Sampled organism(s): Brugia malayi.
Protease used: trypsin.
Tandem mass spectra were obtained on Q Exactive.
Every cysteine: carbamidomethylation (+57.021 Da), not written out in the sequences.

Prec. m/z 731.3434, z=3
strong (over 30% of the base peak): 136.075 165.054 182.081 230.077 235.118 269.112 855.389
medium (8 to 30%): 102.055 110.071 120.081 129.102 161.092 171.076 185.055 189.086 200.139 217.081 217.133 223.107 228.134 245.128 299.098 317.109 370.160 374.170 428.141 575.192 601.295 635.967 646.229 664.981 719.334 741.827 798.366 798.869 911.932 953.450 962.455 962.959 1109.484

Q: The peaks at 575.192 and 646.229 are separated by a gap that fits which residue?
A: That is a gap of 71.037, so it matches alanine (A) (residue mass 71.037).

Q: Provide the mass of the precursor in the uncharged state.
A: Taking the proton mass 1.00728 off the m/z and then multiplying by 3 gives 2191.008 Da.

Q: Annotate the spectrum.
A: 182.081 y1; 269.112 y2; 370.160 y3; 230.077 b2; 317.109 b3; 575.192 b5; 646.229 b6; 1109.484 b10; 741.827 b13++; 798.366 b14++; 855.389 b15++; 911.932 b16++; 962.455 b17++; 299.098 b3-H2O; 428.141 b4-H2O; 953.450 b17-H2O++; 161.092 internal TS-CO; 171.076 internal TS-H2O; 189.086 internal TS; 200.139 internal AK; 217.081 internal SE; 217.133 internal PF-CO; 228.134 internal IN; 235.118 internal PH; 245.128 internal PF; 374.170 internal PFE; 601.295 internal PFEIN; 102.055 immonium E; 110.071 immonium H; 120.081 immonium F; 136.075 immonium Y; 798.869 b14++ isotope; 962.959 b17++ isotope

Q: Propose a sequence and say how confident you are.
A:
#1 DNSEEAKPHTPFEINITSY: 99%

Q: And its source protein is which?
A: 26S proteasome non-ATPase regulatory subunit 1 (Bma-rpn-2, A0A4E9EYH7), residues 1067 to 1085.

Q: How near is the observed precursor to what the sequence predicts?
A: That is an error of +0.7 ppm, since the calculated m/z is 731.3429.

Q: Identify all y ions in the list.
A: y1, y2 and y3.